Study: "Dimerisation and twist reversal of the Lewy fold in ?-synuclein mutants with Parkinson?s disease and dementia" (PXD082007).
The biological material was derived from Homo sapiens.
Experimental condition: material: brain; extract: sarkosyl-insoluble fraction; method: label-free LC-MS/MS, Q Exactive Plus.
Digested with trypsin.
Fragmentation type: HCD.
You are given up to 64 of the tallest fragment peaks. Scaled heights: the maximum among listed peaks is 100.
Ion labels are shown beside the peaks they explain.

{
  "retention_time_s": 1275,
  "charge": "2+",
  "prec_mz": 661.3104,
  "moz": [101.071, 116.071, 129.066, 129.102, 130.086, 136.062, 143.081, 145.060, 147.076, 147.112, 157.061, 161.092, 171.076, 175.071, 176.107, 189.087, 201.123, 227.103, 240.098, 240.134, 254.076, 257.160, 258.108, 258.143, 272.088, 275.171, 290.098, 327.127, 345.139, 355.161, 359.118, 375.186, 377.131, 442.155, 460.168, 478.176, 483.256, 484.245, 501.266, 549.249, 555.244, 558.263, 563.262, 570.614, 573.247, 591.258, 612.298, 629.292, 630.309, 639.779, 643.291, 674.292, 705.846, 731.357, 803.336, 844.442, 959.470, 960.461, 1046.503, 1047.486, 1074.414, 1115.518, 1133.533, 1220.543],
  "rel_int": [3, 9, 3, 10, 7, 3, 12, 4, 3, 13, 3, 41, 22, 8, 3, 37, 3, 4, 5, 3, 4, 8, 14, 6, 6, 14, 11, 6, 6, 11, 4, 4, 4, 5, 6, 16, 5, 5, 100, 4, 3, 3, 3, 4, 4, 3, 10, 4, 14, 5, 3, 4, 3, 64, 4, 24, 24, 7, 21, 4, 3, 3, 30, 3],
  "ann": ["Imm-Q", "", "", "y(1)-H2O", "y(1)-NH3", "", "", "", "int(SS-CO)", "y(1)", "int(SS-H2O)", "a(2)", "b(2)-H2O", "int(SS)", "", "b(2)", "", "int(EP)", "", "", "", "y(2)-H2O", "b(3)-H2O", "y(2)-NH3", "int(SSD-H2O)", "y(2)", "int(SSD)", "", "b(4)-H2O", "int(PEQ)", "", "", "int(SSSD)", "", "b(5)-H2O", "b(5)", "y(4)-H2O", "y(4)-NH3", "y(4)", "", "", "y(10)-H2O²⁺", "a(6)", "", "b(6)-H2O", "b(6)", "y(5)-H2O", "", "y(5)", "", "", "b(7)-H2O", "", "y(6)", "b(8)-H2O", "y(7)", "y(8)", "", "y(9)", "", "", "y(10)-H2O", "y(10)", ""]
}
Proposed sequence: TSSSDITEPEQK
Estimated confidence: 0.99
Theoretical neutral mass: 1320.6045 Da
Precursor mass error: +1.3 ppm
Share of listed intensity explained: 84%
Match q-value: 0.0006
Source protein: Ras/Rap GTPase-activating protein SynGAP (SYNGAP1, Q96PV0)
Observed mass: 1320.606 Da